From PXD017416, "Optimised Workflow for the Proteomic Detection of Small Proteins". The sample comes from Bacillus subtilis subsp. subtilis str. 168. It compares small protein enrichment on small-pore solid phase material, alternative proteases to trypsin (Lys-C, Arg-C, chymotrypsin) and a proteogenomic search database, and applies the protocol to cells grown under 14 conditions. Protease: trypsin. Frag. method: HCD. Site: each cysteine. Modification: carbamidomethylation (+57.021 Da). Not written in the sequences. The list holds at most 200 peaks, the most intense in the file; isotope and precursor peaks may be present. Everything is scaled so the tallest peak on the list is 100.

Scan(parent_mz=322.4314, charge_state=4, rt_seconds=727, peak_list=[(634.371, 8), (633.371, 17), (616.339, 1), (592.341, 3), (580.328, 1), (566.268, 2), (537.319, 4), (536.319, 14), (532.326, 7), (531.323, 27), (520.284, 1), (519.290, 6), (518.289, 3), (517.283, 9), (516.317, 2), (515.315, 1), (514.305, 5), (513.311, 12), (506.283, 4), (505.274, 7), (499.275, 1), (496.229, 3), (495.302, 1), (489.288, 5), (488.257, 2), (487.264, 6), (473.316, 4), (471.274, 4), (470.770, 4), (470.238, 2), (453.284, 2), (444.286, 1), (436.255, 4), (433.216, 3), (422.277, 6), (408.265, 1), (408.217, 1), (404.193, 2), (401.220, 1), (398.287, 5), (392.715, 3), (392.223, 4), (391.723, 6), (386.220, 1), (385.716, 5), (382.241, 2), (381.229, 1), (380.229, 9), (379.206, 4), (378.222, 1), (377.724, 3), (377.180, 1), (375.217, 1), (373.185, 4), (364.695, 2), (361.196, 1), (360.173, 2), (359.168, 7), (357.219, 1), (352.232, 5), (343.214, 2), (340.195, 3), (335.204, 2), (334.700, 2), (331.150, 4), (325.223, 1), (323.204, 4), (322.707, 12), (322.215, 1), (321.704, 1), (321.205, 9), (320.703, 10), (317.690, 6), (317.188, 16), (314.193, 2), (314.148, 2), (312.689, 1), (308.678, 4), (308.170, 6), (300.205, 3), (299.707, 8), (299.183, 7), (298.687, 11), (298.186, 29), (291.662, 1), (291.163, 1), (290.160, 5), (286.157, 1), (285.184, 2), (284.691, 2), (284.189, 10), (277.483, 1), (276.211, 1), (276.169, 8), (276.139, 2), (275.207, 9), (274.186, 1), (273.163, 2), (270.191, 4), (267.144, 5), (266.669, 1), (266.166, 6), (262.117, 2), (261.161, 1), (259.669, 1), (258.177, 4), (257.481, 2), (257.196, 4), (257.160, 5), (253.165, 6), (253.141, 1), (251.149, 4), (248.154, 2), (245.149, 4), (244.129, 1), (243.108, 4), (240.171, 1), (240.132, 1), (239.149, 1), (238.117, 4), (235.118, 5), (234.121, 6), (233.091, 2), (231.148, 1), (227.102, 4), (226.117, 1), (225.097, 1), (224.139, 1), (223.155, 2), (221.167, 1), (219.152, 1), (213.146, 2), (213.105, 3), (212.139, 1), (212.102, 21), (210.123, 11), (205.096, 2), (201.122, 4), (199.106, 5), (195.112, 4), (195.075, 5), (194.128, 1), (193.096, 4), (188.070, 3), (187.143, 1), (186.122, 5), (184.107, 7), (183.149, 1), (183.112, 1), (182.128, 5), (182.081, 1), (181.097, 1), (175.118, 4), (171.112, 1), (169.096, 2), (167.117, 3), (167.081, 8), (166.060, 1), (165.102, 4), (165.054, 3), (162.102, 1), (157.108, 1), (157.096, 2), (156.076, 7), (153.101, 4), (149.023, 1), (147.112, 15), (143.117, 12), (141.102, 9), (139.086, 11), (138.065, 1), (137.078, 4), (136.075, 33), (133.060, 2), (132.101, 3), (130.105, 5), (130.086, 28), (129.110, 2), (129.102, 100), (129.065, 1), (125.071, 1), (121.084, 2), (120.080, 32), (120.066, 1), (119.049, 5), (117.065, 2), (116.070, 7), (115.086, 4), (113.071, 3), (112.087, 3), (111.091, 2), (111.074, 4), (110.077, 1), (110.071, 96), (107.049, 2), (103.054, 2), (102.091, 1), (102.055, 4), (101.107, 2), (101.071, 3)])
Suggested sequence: M(+15.99)KAGIHPNFKK
Assignment confidence: 99%
Elemental formula: C58H95N17O14S
Mass error: -0.0 ppm
Share of listed intensity explained: 43%
Cleavages seen: 9 of 10
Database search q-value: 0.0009
Taxon: Bacillus subtilis
Measured neutral mass: 1285.696 Da
Peaks accounted for: K immonium 101.107; H immonium 110.071; H immonium 13C 111.074; F immonium 120.080; F immonium 13C 121.084; y1-H2O 129.102; y1-NH3 130.086; y1-H2O 13C 130.105; y1 147.112; b2-CH4SO 212.139; internal KAG 257.160; y2-H2O 257.196; y6³⁺ 257.481; y2-NH3 258.177; y2 275.207; b2 276.139; y2 13C 276.211; internal GIH 308.170; y5-NH3²⁺ 308.678; y5²⁺ 317.188; y5²⁺ 13C 317.690; b4-CH4SO 340.195; internal PNF 359.168; internal PNF 13C 360.173; internal AGIH 379.206; y6²⁺ 385.716; y6²⁺ 13C 386.220; b4 404.193; y3 422.277; b8²⁺ 433.216; b5-CH4SO 453.284; y8²⁺ 470.770; y8²⁺ 13C 471.274; internal PNFK 487.264; a5 489.288; internal HPNF 496.229; b5-H2O 499.275; b5 517.283; b5 13C 518.289; y4-NH3 519.290; y4 536.319; y4 13C 537.319; y5-NH3 616.339; y5 633.371; y5 13C 634.371